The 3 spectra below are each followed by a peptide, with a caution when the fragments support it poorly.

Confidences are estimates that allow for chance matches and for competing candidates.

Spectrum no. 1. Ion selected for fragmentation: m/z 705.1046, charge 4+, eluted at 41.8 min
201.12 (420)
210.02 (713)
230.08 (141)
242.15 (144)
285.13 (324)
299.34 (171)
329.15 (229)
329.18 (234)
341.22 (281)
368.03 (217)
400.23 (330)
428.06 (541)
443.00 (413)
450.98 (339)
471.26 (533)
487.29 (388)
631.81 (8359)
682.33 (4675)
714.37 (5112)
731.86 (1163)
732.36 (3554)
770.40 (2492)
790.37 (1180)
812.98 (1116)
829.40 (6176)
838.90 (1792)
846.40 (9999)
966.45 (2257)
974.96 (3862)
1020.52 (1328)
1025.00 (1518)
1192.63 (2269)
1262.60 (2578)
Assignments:
- y3, 341.22
- y6, 714.37
- y7, 829.40
- y8, 966.45
- y11, 1262.60
- y11²⁺, 631.81
- y12²⁺, 682.33
- y13²⁺, 731.86
- y15²⁺, 846.40
- y18²⁺, 974.96
- b2, 201.12
- b3, 329.18
- b5, 471.26
- b8, 770.40
- int ND, 230.08
- int LQ, 242.15
- int NDV, 329.15
Sequences that fit:
* SLQAAGLEVGSINDVTPQAHN[+0.9840]GC[+57.0215]RPPK [very strong]
Mods: deamidation on N21 and carbamidomethylation on C23
Molecular formula: C118H193N37O41S
Share of listed intensity explained: 75%
Backbone bonds with an ion: 13 of 26
Source protein: Small ribosomal subunit protein uS11 (rpsK, A0AAI8ZK71)

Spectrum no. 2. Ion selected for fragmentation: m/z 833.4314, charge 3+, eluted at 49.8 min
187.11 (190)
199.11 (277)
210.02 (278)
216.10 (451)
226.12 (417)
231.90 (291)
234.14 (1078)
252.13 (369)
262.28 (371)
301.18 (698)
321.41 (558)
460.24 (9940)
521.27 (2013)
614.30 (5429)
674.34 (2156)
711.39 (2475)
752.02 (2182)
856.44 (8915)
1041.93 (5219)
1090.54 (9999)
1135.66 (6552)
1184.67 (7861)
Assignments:
- y2, 234.14
- y4, 460.24
- y6, 674.34
- b3, 216.10
- b11, 1090.54
- b12²⁺, 614.30
- b17²⁺, 856.44
Sequences that fit:
* TGGIETVEAPIHISNVALVDPESK plus a sodium ion in place of a proton (+21.982 Da), site not determined [weak]

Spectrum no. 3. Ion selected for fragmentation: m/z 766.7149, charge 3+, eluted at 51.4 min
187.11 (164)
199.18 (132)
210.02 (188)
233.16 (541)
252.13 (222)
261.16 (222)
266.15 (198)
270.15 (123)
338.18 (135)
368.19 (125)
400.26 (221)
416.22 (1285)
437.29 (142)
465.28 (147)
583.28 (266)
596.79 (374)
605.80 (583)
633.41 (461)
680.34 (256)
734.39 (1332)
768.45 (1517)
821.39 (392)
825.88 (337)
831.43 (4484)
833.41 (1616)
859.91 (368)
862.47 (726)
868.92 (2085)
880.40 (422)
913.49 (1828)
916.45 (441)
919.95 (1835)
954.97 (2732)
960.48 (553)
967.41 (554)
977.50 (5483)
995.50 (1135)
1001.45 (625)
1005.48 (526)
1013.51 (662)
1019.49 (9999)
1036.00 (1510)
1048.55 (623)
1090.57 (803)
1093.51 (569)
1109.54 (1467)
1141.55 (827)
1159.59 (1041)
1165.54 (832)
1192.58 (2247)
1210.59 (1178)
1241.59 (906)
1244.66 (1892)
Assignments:
- y2, 338.18
- y6, 734.39
- y7, 831.43
- y7²⁺, 416.22
- y8, 960.48
- y15²⁺, 833.41
- y16²⁺, 868.92
- y18²⁺, 954.97
- y19²⁺, 1019.49
- b2, 261.16
- y10-NH3, 1141.55
- a2, 233.16
- int PPA, 266.15
Sequences that fit:
* LFEATAGTVIDTPEPPAIDRY and a sodium ion in place of a proton (+21.982 Da), position not fixed by the fragments [weak]

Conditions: Source species: Clavibacter nebraskensis NCPPB 2581. Experimental condition: material: bacterial secretome; strain: DOAB232 (weakly aggressive); medium: tomato xylem sap (non-host). Protein digestion was performed with trypsin. Data acquired on Q Exactive.